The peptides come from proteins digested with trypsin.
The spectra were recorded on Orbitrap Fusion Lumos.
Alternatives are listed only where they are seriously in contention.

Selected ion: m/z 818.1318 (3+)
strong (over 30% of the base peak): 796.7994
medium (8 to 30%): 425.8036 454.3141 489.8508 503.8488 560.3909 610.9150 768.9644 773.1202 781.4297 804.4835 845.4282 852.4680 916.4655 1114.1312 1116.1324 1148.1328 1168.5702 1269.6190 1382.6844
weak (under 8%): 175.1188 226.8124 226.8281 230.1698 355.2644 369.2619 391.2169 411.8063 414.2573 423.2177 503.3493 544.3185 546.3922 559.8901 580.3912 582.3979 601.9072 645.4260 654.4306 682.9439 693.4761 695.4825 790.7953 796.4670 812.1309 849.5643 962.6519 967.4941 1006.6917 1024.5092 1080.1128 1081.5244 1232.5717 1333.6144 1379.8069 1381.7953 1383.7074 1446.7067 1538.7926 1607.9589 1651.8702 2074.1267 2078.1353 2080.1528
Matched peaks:
796.7994,p-64^3+
768.9644,b10^2+
560.3909,b5^2+
852.4680,y9-64
503.8488,b4^2+
804.4835,b11^2+
781.4297,y8-64
916.4655,y9
454.3141,b3^2+
610.9150,b6^2+
1269.6190,y14-64
1168.5702,y13-64
845.4282,y8
425.8036,b2^2+
654.4306,b7^2+
1538.7926,y17-64
369.2619,b1^2+
1333.6144,y14
812.1309,p-18^3+
682.9439,b8^2+
1232.5717,y13
175.1188,y1
544.3185,y5
1651.8702,y18-64
423.2177,y8^2+
1446.7067,y15
1006.6917,b4
645.4260,b7-18^2+
1024.5092,y11-64
967.4941,y10-64
1607.9589,b11
391.2169,y8-64^2+
601.9072,b6-18^2+
Peptide: (+304.21)-K(+304.21)IGVLTSGGDAPGM(+15.99)NAAIR 99%
Molecular formula: C93[13C]14H184N26[15N]4O32S
Error: -1.2 ppm
Share of listed intensity explained: 70%
Neutral mass: 2451.374 Da